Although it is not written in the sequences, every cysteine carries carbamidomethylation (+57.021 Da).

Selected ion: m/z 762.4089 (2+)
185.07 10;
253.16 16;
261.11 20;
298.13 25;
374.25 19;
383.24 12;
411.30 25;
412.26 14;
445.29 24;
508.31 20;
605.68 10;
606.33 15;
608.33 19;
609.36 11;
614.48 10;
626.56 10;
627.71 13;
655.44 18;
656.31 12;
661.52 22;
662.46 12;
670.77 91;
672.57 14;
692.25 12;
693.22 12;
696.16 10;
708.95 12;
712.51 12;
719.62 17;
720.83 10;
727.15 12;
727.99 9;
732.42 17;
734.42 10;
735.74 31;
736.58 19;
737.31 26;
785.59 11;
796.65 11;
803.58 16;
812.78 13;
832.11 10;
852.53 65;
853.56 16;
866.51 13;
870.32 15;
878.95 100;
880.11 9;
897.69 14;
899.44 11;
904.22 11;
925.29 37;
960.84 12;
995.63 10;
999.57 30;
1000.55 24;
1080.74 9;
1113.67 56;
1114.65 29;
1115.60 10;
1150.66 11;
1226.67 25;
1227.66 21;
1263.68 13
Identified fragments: y2 at 261.11 | y3 at 374.25 | y4 at 445.29 | y5 at 608.33 | y6 at 737.31 | y7 at 852.53 | y8 at 999.57 | y9 at 1113.67 | y10 at 1226.67 | y11^2 at 670.77 | b2 at 185.07 | b3 at 298.13 | b4 at 411.30 | b6 at 672.57 | b10 at 1150.66 | b11 at 1263.68 | b5-NH3 at 508.31 | b6-NH3 at 655.44 | b8-NH3 at 899.44 | a4 at 383.24 | y7 isotope at 853.56 | y8 isotope at 1000.55 | y9 isotope at 1114.65 | y10 isotope at 1227.66
Proposed peptide: IAILNFDEYALNK
How sure: 99%
Alternatives: none
PTMs: none
Calculated mass: 1522.8031 Da
Intensity explained: 50%
Backbone bonds with an ion: 10 of 12
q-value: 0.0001
Source protein: FH1/FH2 domain-containing protein 3 (FHOD3, Q2V2M9)

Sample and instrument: The sample is from Homo sapiens. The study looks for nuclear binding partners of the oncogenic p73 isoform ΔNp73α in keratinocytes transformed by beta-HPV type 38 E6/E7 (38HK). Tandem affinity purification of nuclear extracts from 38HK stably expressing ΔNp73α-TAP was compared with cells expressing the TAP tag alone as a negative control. Conditions of this sample: strain: 38HK (HPV38 E6/E7-transformed keratinocytes); material: nuclear protein extract; extract: tandem affinity purification (IgG then calmodulin). The protease here was trypsin. Mass spectrometer LTQ Orbitrap Elite, fragmentation CID. Fragment masses are of low resolution, good to about 0.5 m/z.